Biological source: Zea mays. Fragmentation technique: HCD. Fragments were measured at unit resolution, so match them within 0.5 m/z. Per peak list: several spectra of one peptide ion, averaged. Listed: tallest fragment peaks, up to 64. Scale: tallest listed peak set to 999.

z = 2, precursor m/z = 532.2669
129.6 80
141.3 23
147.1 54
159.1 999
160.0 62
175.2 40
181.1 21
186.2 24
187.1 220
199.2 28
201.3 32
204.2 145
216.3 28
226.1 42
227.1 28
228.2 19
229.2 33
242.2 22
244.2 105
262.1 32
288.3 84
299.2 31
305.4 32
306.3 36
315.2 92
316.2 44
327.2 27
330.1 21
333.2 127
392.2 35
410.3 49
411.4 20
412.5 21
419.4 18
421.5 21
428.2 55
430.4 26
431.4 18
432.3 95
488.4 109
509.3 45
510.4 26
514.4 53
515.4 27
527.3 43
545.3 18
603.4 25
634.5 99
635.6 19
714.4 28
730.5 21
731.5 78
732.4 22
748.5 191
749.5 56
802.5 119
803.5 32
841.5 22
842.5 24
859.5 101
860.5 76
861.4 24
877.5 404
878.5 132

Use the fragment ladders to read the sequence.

Converting the precursor at m/z 532.2669 (2+) to neutral mass gives 1062.519 Da.

y series (read from the C-terminus; start 19.018, water plus a proton):
y1 147.1: +128.1 = K/Q
y2 204.2: +57.1 = G
y3 333.2: +129.0 = E
y4 432.3: +99.1 = V
y6 634.5: +202.2 = a mass that would fit A + M, or C + V, or D + S, or T + T
y7 748.5: +114.0 = N
y8 877.5: +129.0 = E
Step from the final y ion to the whole peptide (MH+): 186.0 = a mass that would fit W, or A + D, or E + G, or S + V

Together the steps give {186.0}EN{202.2}VEG(K/Q), with each open stretch written as its mass.

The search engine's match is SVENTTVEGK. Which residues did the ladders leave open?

186.0 = SV (calculated 186.100)
202.2 = TT (calculated 202.095)
Peptide mass: 1062.519 Da (calculated).

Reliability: near certain, 99%
Peak assignments:
y1+ +K: 147.1
y2+ +G: 204.2
y3+ +E: 333.2
y4+ +V: 432.3
y6+ +TT: 634.5
y7+ +N: 748.5
y8+ +E: 877.5
b2+ +SV: 187.1
y2-H2O+: 186.2
y3-H2O+: 315.2
y8-H2O+: 859.5
b7-NH3+: 714.4
b8-H2O+: 842.5
a2+: 159.1
a3+: 288.3
y6+ isotope: 635.6
y7+ isotope: 749.5
y8+ isotope: 878.5